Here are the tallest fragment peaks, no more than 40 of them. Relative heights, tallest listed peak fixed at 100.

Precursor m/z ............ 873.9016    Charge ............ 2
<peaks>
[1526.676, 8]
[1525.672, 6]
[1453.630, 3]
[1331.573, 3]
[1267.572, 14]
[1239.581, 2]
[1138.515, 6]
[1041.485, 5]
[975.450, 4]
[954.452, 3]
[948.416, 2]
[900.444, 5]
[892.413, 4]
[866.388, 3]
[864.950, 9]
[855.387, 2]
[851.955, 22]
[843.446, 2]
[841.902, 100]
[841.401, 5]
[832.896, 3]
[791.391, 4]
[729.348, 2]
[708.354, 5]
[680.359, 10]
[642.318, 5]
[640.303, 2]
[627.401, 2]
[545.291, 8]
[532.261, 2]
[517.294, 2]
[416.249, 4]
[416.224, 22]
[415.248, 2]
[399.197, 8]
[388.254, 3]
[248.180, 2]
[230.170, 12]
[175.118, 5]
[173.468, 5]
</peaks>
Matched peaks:
mz,ion
175.118,y1 +R
416.224,y4 +PGS
642.318,y6 +PE
729.348,y7 +S
892.413,y8 +Y
416.249,b1 +[TMT6plex]-W
545.291,b2 +E
708.354,b3 +Y
855.387,b4 +M[Oxidation]
1331.573,b8
399.197,y4-NH3
975.450,y9-CH4SO
1138.515,y10-CH4SO
791.391,b4-CH4SO
954.452,b5-CH4SO
1041.485,b6-CH4SO
1267.572,b8-CH4SO
388.254,a1
517.294,a2
680.359,a3
841.902,precursor-CH4SO^2
230.170,cleaved tag
Best hit: [TMT6plex]-WEYM[Oxidation]YSPEPGSR - 99%
Mods: a TMT 6/10/11-plex tag on the N-terminus and oxidation on M4; Precursor mass error: -2.0 ppm; Explained intensity: 73%; Bonds covered: 8 of 11; Source protein: coproporphyrinogen oxidase (CTHT_0005000, G0RY10); Measured neutral mass: 1745.789 Da

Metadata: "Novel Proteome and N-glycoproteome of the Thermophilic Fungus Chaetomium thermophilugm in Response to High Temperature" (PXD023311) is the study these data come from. The sample comes from Thermochaetoides thermophila. Sample conditions: strain: CGMCC 3.17990; material: mycelium; medium: CCM medium; time: 3 days growth; temperature: 30, 50 and 55 °C mixed in one TMT set; fraction: 14. Protease: trypsin. Tandem mass spectra were obtained on Q Exactive Plus by means of HCD fragmentation.